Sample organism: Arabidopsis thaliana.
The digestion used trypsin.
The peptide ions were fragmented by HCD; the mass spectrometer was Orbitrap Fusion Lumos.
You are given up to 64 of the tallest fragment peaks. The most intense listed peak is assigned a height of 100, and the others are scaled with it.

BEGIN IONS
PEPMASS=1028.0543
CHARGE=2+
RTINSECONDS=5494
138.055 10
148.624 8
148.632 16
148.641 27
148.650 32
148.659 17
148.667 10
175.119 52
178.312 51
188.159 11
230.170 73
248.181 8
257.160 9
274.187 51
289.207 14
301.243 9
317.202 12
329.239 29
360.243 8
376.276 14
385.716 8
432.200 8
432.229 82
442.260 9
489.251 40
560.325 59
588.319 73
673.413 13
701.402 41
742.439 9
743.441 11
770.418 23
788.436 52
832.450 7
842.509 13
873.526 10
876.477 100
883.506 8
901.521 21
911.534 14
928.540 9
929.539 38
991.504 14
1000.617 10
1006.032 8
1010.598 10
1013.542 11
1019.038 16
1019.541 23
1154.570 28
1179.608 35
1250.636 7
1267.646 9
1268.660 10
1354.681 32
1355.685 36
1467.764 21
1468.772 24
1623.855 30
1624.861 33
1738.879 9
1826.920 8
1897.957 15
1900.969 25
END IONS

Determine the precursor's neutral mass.
That works out to 2054.094 Da: (m/z − 1.00728) × 2.

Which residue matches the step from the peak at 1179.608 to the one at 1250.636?
For a gap of 71.028, the match is alanine (A), with residue mass 71.037.

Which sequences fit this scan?
(+229.16)-SDGVISIYDATSLTEVR (0.90)

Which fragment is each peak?
- 175.119: y1
- 230.170: cleaved tag
- 257.160: y2-NH3
- 274.187: y2
- 289.207: a1
- 317.202: b1
- 432.229: b2
- 489.251: b3
- 560.325: a4
- 588.319: b4
- 701.402: b5
- 770.418: b6-H2O
- 788.436: b6
- 873.526: a7
- 876.477: y8
- 883.506: b7-H2O
- 901.521: b7
- 991.504: y9
- 1019.038: precursor-H2O^2
- 1019.541: precursor-H2O^2 iso1
- 1154.570: y10
- 1179.608: b9
- 1250.636: b10
- 1267.646: y11
- 1268.660: y11 iso1
- 1354.681: y12
- 1355.685: y12 iso1
- 1467.764: y13
- 1468.772: y13 iso1
- 1623.855: y15
- 1624.861: y15 iso1
- 1738.879: y16

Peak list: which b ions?
b1, b2, b3, b4, b5, b6, b7, b9 and b10.

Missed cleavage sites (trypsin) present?
There are none.